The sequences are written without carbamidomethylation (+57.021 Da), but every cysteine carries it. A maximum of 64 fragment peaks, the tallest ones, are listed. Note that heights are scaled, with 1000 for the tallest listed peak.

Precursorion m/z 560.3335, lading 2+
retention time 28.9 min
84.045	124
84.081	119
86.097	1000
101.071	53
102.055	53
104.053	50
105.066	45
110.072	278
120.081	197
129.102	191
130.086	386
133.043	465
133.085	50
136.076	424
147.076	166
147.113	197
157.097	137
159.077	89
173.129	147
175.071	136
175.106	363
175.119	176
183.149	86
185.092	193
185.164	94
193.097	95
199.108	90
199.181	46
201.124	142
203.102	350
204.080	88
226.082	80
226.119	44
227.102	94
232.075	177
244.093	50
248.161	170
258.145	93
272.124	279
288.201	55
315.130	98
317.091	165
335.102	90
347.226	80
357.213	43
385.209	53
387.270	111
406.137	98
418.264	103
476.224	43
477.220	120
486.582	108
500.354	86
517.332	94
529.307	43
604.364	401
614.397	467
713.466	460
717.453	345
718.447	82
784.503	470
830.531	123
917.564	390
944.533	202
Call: TTSLISVAVTK (confidence 99%)
PTMs: none | Monoisotopic mass: 1118.6547 Da | Mass error: -2.0 ppm | Share of listed intensity explained: 44% | Bonds covered: 9 of 10
Matched peaks: 86.097 -> imm. L/I, 604.364 -> y(6), 917.564 -> y(9), 130.086 -> y(1)-NH3, 175.106 -> a(2), 203.102 -> b(2), 717.453 -> y(7), 272.124 -> b(3)-H2O, 147.113 -> y(1), 185.092 -> b(2)-H2O, 129.102 -> y(1)-H2O, 248.161 -> y(2), 830.531 -> y(8), 84.081 -> imm. K-NH3, 418.264 -> y(4), 517.332 -> y(5), 258.145 -> internal SVA, 347.226 -> y(3), 385.209 -> b(4)-H2O, 357.213 -> internal SVAV
Probable second peptide in the scan: SSCAVNLVLR (2+), giving 175.071 -> b(2), 175.119 -> y(1), 288.201 -> y(2), 335.102 -> b(3), 387.270 -> y(3), 406.137 -> b(4), 500.354 -> y(4), 614.397 -> y(5), 713.466 -> y(6), 784.503 -> y(7), 944.533 -> y(8)

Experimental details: Sample: Homo sapiens. Conditions of this sample: run type: fraction series; strain: Hep3B; material: cells; health: hepatocellular carcinoma; method: Q Exactive, data-dependent LC-MS/MS; fraction: fraction 9. Note that fragmentation was by HCD.